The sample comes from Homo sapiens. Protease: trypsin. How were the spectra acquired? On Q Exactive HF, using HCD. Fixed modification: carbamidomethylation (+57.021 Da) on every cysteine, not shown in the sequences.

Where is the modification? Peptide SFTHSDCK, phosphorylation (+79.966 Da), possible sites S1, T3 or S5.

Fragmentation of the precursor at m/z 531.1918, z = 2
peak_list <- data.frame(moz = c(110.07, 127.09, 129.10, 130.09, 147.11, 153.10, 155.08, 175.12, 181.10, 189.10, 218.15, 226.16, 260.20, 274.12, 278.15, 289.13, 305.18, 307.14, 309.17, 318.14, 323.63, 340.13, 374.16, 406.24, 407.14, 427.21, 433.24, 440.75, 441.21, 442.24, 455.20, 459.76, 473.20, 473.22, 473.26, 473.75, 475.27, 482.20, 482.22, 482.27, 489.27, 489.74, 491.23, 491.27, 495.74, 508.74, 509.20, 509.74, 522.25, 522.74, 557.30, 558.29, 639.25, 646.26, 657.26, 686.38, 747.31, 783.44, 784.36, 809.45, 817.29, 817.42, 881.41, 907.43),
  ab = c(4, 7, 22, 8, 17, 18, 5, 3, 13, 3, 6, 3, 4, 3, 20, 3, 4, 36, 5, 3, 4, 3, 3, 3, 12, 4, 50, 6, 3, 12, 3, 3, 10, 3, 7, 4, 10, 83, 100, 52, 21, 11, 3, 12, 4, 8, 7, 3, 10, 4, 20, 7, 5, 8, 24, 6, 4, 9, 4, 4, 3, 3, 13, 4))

Modification site S1, peptide S[Phospho]FTHSDCK. A fit to y6^2 at 374.16 and y6 at 747.31 is obtained with S1 and not with T3. The fragment evidence, y4 at 509.20, y5 at 646.26 and y6 at 747.31, agrees with S1 but not with S5.

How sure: 0.99
Ion assignments:
ion	m/z
imm. H	110.07
y1-H2O	129.10
y1-NH3	130.09
y1	147.11
y2-H2O	289.13
y2	307.14
b3-H3PO4	318.14
y5^2	323.63
int(HSD)	340.13
y6^2	374.16
b4-H3PO4	455.20
int(FTHS)	473.22
precursor-H3PO4^2	482.20
y4	509.20
y5	646.26
b6-H3PO4	657.26
y6	747.31
b7-H3PO4	817.29